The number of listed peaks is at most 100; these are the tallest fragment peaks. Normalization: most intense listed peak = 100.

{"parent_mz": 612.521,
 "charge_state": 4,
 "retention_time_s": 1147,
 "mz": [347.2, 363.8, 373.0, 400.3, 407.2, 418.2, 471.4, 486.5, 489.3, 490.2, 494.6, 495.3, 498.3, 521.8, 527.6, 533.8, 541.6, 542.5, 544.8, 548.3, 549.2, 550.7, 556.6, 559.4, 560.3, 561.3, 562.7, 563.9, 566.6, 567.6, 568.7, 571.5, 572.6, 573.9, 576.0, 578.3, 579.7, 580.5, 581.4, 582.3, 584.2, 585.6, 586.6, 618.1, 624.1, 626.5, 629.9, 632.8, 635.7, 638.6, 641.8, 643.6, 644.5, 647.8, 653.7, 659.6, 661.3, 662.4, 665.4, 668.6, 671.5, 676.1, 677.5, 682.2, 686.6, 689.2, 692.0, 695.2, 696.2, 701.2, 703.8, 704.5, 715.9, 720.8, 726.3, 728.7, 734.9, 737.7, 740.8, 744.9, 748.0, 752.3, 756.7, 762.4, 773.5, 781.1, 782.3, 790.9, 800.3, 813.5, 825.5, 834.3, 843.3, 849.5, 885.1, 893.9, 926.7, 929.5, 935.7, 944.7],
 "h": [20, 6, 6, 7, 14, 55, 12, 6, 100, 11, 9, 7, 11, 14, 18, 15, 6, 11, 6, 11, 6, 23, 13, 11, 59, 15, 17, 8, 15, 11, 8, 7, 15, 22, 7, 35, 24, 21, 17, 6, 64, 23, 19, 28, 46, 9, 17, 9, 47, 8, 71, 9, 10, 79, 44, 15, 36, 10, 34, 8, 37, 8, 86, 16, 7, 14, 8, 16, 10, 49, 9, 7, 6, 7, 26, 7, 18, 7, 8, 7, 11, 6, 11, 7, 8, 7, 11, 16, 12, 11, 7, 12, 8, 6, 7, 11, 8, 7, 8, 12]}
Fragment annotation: y(3) +TAR 347.2, y(4) +A 418.2, y(5) +A 489.3, y(6) +A 560.3, y(7) +T 661.3, y(8) +T 762.4, y(9) +S 849.5, b(13)^2+ 677.5, b(17)^2+ 843.3, b(18)^2+ +T 893.9, b(20)^3+ +TA 653.7, b(22)^3+ +AA 701.2, y(4)-H2O 400.3, b(10)^2+ or b(16)^3+ 533.8, y(5) isotope 490.2, y(6) isotope 561.3, y(7) isotope 662.4
Leading candidate: (+27.99)-HSDSGSDSKHDATASSSTTAAATAR
Estimated confidence: 55%
Other possibilities: HS(+27.99)DSGSDSKHDATASSSTTAAATAR, probability 10%; HSDS(+27.99)GSDSKHDATASSSTTAAATAR, probability 10%; HSDSGS(+27.99)DSKHDATASSSTTAAATAR, probability 5%
The fragments leave the site open.
Neutral mass: 2446.055 Da

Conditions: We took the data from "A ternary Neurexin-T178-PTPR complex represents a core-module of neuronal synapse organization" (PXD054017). The study's record names Mus musculus and Rattus norvegicus. Recorded for this sample: material: brain membrane fraction; treatment: affinity purification with anti-RTN4R; method: Orbitrap Elite, CID top10. Digestion enzyme: trypsin. Fragment masses are of low resolution, good to about 0.5 m/z.